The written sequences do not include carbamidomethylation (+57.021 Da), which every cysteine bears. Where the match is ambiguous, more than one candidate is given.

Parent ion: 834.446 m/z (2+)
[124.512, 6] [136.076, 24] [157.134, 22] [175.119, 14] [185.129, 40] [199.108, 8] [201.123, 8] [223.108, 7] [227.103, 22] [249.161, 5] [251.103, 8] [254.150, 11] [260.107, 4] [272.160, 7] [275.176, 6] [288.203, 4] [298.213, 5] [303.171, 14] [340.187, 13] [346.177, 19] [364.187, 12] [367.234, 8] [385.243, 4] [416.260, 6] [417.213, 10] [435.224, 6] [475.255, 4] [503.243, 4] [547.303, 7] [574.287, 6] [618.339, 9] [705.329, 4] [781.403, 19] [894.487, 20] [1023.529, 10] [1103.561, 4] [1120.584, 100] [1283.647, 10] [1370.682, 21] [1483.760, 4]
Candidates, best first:
- IAISYPEIYAMQIR - 0.99
Modifications: none
Molecular formula: C77H122N18O21S
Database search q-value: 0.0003
From protein: Pyruvate, phosphate dikinase (TDE_0844, Q73PF5)
Species: Treponema denticola
Measured neutral mass: 1666.877 Da
Matched peaks: 175.12 -> y1+ | 288.20 -> y2+ | 416.26 -> y3+ | 547.30 -> y4+ | 618.34 -> y5+ | 781.40 -> y6+ | 894.49 -> y7+ | 1023.53 -> y8+ | 1120.58 -> y9+ | 1283.65 -> y10+ | 1370.68 -> y11+ | 1483.76 -> y12+ | 185.13 -> b2+ | 298.21 -> b3+ | 385.24 -> b4+ | 367.23 -> b4-H2O+ | 157.13 -> a2+ | 199.11 -> int. PE-CO | 201.12 -> int. IS | 223.11 -> int. SY-CO | 227.10 -> int. PE | 251.10 -> int. SY | 254.15 -> int. AIS-H2O | 260.11 -> int. MQ | 272.16 -> int. AIS | 340.19 -> int. PEI | 346.18 -> int. ISY-H2O | 364.19 -> int. ISY | 435.22 -> int. AISY | 574.29 -> int. PEIYA | 705.33 -> int. PEIYAM | 136.08 -> imm(Y)

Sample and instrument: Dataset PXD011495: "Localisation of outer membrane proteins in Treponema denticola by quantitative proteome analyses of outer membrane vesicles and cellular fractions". The sample material stems from Treponema denticola ATCC 35405. Sample conditions: strain: ATCC 35405. The enzyme used for digestion was trypsin. MS instrument: Q Exactive | fragmentation: HCD.